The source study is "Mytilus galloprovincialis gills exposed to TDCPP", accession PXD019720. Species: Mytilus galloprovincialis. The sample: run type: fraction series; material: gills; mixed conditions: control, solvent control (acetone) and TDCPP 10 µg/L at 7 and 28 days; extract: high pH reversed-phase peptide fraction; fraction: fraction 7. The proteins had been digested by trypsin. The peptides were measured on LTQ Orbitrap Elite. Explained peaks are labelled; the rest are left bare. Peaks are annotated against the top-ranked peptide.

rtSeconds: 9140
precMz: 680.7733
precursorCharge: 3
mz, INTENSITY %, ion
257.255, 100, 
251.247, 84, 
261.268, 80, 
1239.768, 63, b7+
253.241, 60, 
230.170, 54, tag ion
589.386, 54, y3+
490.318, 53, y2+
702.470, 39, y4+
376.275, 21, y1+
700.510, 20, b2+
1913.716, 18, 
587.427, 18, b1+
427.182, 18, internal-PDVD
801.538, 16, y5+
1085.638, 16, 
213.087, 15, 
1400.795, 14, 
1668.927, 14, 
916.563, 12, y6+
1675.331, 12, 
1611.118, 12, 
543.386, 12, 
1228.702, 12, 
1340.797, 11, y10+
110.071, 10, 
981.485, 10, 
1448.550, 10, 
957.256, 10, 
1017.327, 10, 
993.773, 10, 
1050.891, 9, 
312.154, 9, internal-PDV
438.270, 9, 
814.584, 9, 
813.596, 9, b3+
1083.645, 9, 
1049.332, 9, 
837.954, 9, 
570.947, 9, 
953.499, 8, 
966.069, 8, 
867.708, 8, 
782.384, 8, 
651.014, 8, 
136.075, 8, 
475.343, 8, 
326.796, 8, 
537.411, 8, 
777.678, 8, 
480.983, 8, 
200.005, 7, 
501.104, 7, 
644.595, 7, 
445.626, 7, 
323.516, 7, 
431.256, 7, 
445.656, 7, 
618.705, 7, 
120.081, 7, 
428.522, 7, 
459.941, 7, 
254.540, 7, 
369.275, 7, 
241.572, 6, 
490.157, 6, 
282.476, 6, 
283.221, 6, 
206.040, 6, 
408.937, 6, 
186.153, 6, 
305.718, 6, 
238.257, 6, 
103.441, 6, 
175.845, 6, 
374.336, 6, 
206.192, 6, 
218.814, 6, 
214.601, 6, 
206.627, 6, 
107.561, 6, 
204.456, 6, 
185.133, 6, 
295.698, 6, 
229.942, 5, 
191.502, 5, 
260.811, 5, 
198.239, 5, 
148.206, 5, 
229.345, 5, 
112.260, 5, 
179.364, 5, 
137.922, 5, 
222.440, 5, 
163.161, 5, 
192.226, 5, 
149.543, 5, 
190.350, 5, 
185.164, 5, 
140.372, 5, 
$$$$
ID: [+229.1629]-K[+229.1629]ILPDVDVLVNK[+229.1629] (confidence 99%)
Mods: a TMT 6/10/11-plex tag on the N-terminus, a TMT 6/10/11-plex tag on K1 and a TMT 6/10/11-plex tag on K12
Molecular formula: C86[13C]12H169N18[15N]3O24
Calculated mass: 2039.2963 Da
Error: +0.9 ppm
Cleavages seen: 9 of 11
Order taken from the database: P4-V6